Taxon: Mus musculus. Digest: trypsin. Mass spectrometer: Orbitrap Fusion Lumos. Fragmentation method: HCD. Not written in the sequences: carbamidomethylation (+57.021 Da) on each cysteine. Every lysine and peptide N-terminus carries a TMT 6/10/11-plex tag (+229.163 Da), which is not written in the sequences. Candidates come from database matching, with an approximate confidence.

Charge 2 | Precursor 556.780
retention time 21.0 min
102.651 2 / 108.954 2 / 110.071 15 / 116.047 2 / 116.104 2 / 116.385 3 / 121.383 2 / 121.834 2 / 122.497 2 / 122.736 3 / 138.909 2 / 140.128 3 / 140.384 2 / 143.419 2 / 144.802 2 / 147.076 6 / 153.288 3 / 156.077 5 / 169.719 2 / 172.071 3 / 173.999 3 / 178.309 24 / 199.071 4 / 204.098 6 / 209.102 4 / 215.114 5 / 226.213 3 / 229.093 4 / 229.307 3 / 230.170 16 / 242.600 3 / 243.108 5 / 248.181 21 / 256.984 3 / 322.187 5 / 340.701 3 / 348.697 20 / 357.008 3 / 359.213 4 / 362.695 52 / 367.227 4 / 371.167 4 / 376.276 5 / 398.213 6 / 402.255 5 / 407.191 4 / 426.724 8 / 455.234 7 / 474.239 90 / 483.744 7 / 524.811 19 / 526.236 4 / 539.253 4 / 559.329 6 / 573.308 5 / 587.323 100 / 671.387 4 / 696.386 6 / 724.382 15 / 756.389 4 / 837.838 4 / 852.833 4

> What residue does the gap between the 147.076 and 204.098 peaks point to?
The spacing comes out at 57.022. That corresponds to glycine (G), residue mass 57.021.

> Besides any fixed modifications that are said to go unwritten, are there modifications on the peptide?
No, none to report.

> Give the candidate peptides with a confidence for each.
1) EDIHAGGGGA, 0.99

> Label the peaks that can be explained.
  110.071 imm. H
  147.076 y2
  172.071 internal-GGG
  204.098 y3
  209.102 internal-HA
  229.093 internal-GGGG
  230.170 tag ion
  243.108 y4-H2O
  322.187 internal-IHA
  359.213 b1
  398.213 b5(2+)
  426.724 b6(2+)
  455.234 b7(2+)
  474.239 b2
  483.744 b8(2+)
  526.236 y7
  559.329 a3
  587.323 b3
  696.386 a4
  724.382 b4

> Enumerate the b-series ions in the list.
b1, b2, b3, b4, b5, b6, b7 and b8.